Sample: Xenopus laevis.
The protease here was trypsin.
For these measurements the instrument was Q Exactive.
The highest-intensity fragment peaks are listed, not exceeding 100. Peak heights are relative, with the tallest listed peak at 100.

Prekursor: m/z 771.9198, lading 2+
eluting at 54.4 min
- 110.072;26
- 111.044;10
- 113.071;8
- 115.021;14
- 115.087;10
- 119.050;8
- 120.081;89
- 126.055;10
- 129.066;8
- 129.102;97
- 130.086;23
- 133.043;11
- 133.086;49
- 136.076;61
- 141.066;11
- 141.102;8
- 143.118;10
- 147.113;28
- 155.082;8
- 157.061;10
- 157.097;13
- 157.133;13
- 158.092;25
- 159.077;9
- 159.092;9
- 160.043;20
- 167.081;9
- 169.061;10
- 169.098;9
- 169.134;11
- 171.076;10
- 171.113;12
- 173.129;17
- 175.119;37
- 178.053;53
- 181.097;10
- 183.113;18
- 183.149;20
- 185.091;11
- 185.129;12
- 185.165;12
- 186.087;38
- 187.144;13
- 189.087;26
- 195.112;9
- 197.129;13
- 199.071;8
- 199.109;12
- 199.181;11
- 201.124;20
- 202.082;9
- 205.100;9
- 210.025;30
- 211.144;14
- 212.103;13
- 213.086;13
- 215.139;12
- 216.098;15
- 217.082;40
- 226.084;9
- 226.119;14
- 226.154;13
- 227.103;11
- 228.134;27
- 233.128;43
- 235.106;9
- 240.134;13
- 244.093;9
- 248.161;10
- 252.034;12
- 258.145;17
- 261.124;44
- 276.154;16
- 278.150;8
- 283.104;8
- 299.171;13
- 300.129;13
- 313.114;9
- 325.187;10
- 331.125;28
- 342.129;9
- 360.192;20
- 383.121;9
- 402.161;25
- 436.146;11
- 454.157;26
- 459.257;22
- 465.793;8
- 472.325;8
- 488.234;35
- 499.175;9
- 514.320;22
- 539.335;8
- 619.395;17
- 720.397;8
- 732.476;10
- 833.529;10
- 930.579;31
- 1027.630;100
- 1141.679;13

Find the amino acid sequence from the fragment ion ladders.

Since the precursor at m/z 771.9198 has charge 2+, its neutral mass is 1541.825 Da.

y fragments, read from the C-terminus, starting with one water and one proton (19.018):
y1 175.119: +156.101 = R
y(n) 472.325: +297.206 = a gap (residues unknown)
y(n) 619.395: +147.070 = F
y(n) 732.476: +113.081 = L/I
y(n) 833.529: +101.053 = T
y(n) 930.579: +97.050 = P
y(n) 1027.630: +97.051 = P
y(n) 1141.679: +114.049 = N
From the final y ion to the full peptide (MH+): 401.15 = a gap (residues unknown)

b ions in order from the N-terminus, measured from a proton (1.007):
b2 217.082: +216.075 = tentatively D + T, or E + S, order unknown
b3 331.125: +114.043 = N
b4 402.161: +71.036 = A

Together the steps give (216.075 Da)NANPPTLF(297.206 Da)R, with each open stretch written as its mass. L = Leu or Ile.

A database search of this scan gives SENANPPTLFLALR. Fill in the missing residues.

Gap 216.075 -> SE (216.075)
Gap 297.206 -> LAL (297.205)
Calculated mass 1541.820 Da; observed 1541.825 Da.

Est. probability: 0.99
What each peak is:
- 120.081: immonium F
- 158.092: y(1)-NH3
- 175.119: y(1)
- 189.087: a(2)
- 199.071: b(2)-H2O
- 217.082: b(2)
- 300.129: internal NAN
- 313.114: b(3)-H2O
- 331.125: b(3)
- 402.161: b(4)
- 465.793: y(8) 2+
- 472.325: y(4)
- 499.175: b(5)-NH3
- 514.320: y(9) 2+
- 619.395: y(5)
- 732.476: y(6)
- 833.529: y(7)
- 930.579: y(8)
- 1027.630: y(9)
- 1141.679: y(10)